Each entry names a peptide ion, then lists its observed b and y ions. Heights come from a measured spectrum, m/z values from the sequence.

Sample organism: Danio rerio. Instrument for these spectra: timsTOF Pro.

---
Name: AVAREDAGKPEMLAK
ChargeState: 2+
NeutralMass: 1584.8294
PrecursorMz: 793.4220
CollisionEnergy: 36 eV
mzs: [218.150, 331.234, 398.251, 462.274, 527.294, 591.317, 642.321, 688.370, 713.358, 770.379, 816.465, 873.486, 898.474, 944.523, 1059.550, 1124.569, 1255.610]
intensities: [100, 57, 62, 48, 25, 17, 58, 60, 56, 31, 33, 14, 63, 68, 12, 59, 30]
annotation: ["y2", "y3", "b4", "y4", "b5", "y5", "b6", "y6", "b7", "b8", "y7", "y8", "b9", "y9", "y10", "b11", "b12"]

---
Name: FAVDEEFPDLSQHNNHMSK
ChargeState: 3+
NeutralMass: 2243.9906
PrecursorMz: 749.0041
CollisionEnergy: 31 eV
mzs: [219.113, 234.145, 318.181, 365.185, 365.669, 433.208, 434.198, 498.227, 502.244, 541.743, 562.251, 598.285, 616.287, 655.799, 691.293, 704.325, 730.330, 777.860, 815.363, 838.362, 842.381, 867.389, 906.902, 964.416, 995.448, 1006.434, 1013.950, 1049.468, 1050.442, 1082.480, 1310.591]
intensities: [63, 52, 80, 68, 70, 70, 62, 50, 22, 83, 35, 60, 73, 73, 32, 100, 62, 75, 17, 65, 83, 20, 88, 87, 70, 20, 40, 77, 67, 67, 33]
annotation: ["b2", "y2", "b3", "y3", "y6^2", "b4", "y7^2", "y8^2", "y4", "y9^2", "b5", "y10^2", "y5", "y11^2", "b6", "y12^2", "y6", "y13^2", "b14^2", "b7", "y14^2", "y7", "y15^2", "y16^2", "y8", "b17^2", "y17^2", "y18^2", "b9", "y9", "y11"]

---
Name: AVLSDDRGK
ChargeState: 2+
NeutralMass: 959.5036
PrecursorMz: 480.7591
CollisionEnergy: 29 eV
mzs: [360.235, 475.262, 590.289, 677.321, 790.405, 889.474]
intensities: [72, 72, 55, 100, 97, 37]
annotation: ["y3", "y4", "y5", "y6", "y7", "y8"]

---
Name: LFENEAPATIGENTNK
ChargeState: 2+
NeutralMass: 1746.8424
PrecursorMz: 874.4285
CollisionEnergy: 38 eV
mzs: [261.156, 261.160, 362.203, 390.202, 476.246, 504.245, 605.289, 633.288, 662.310, 704.325, 775.394, 801.378, 872.415, 876.442, 947.479, 973.463, 1044.532, 1086.547, 1115.569, 1244.612, 1358.655]
intensities: [49, 59, 20, 74, 68, 34, 55, 59, 100, 37, 34, 21, 8, 8, 23, 33, 37, 9, 22, 10, 8]
annotation: ["y2", "b2", "y3", "b3", "y4", "b4", "y5", "b5", "y6", "b6", "y7", "b7", "b8", "y8", "y9", "b9", "y10", "b10", "y11", "y12", "y13"]

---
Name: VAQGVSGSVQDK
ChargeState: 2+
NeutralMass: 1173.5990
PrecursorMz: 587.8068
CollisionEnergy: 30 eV
mzs: [262.140, 356.193, 390.198, 455.261, 489.267, 542.293, 576.299, 633.320, 720.352, 819.421, 876.442, 1004.501, 1075.538]
intensities: [37, 55, 28, 19, 14, 16, 26, 90, 100, 37, 26, 15, 5]
annotation: ["y2", "b4", "y3", "b5", "y4", "b6", "y5", "y6", "y7", "y8", "y9", "y10", "y11"]

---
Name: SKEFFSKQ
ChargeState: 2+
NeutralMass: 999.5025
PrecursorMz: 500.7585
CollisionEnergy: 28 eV
mzs: [216.134, 275.171, 345.177, 362.203, 492.245, 509.272, 639.314, 656.340, 726.346, 785.383, 854.441, 913.478]
intensities: [37, 37, 75, 3, 25, 72, 36, 76, 28, 100, 36, 4]
annotation: ["b2", "y2", "b3", "y3", "b4", "y4", "b5", "y5", "b6", "y6", "b7", "y7"]

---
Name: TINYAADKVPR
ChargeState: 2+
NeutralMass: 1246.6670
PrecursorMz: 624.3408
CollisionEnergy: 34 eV
mzs: [215.139, 272.172, 329.182, 371.240, 492.245, 499.335, 563.282, 614.362, 634.320, 685.399, 749.346, 756.436, 877.441, 919.500, 976.510, 1033.542, 1146.627]
intensities: [16, 43, 93, 40, 24, 100, 17, 50, 8, 71, 6, 10, 7, 29, 10, 34, 9]
annotation: ["b2", "y2", "b3", "y3", "b4", "y4", "b5", "y5", "b6", "y6", "b7", "y7", "b8", "y8", "b9", "y9", "y10"]